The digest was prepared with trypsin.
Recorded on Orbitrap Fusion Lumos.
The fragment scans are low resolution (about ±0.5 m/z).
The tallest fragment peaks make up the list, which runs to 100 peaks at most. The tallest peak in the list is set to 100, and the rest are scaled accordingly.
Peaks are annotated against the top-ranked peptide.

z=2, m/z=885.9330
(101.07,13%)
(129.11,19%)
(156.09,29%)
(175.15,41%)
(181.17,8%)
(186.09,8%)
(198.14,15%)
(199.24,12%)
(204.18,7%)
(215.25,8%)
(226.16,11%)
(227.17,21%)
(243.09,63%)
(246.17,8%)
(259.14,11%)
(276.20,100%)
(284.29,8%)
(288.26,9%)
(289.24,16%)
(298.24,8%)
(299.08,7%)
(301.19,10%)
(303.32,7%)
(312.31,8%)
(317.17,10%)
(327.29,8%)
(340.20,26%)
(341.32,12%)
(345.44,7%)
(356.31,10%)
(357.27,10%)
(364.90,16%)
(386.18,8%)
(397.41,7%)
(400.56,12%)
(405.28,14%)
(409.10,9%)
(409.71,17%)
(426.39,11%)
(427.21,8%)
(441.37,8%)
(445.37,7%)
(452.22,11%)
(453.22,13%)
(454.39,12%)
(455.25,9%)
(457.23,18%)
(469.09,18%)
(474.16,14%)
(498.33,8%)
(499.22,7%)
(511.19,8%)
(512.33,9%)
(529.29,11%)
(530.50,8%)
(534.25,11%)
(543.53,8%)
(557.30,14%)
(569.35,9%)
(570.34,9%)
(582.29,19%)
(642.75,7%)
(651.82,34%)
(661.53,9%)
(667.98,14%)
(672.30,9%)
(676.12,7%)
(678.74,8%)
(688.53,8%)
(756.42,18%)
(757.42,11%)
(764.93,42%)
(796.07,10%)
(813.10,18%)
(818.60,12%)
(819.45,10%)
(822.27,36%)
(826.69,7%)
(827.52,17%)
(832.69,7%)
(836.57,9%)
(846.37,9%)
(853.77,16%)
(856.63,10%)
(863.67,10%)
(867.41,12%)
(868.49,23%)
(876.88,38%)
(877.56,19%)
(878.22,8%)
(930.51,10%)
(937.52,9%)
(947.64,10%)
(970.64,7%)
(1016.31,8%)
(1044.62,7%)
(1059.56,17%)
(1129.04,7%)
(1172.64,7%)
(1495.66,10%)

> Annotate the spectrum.
y2 (276.20), b2 (243.09), y12++ (764.93), y1 (175.15), prec-H2O++ (876.88), y13++ (822.27), y10++ (651.82), b3 (340.20), b5 (582.29), b1 (129.11), b4 (469.09), y3 (405.28), a1 (101.07), y4 (534.25), b4-NH3 (452.22), b2-NH3 (226.16), y2-NH3 (259.14), b12 (1495.66), a2 (215.25), y9-NH3 (1172.64)

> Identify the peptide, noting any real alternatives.
(+57.02)-ANPELLEEQREETR [strong]

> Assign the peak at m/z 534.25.
The peak at m/z 534.25 belongs to y4, i.e. the last 4 residues (EETR), charge 1+.

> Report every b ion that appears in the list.
b1, b2, b3, b4, b5 and b12.